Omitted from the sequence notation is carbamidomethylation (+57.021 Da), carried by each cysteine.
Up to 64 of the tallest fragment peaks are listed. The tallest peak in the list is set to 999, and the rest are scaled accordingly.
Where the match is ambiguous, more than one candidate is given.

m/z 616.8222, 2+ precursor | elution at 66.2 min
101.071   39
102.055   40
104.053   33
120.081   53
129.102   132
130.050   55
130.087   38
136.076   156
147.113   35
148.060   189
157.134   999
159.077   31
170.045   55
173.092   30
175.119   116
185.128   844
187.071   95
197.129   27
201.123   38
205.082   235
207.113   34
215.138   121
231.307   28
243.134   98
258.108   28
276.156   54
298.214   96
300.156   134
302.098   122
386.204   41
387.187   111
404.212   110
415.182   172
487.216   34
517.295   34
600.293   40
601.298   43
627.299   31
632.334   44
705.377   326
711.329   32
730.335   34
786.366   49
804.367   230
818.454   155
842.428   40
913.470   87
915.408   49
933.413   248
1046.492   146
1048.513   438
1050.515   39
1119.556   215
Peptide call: LADDLSTLQEK
ID confidence: 99%
Lower-ranked matches: none
Modifications: none | Molecular formula: C52H89N13O21 | Precursor error: +0.2 ppm | Matched intensity: 65% | Cleavages seen: 9 of 10 | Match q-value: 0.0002 | Source protein: Nuclear mitotic apparatus protein 1 (NUMA1, Q14980) | Protein positions: 898-908 | Species: Homo sapiens | Residues the ladder does not order: S6-T7
Peaks accounted for: a2 (157.13), b2 (185.13), y9 (1048.51), y6 (705.38), y10 (1119.56), b4 (415.18), y7 (818.45), b3 (300.16), y1-H2O (129.10), int. ADD (302.10), int. TL (215.14), y3-NH3 (387.19), y3 (404.21), int. AD (187.07), y2 (276.16), y3-H2O (386.20), immonium E (102.06), immonium Q (101.07), y1-NH3 (130.09), int. LS (201.12), y1 (147.11), y4 (517.30), int. AD-CO (159.08), int. QE (258.11), int. TL-H2O (197.13)

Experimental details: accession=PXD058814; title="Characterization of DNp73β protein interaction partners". The sample material stems from Homo sapiens. The sample was digested using trypsin. Recorded with HCD fragmentation (instrument: Q Exactive HF).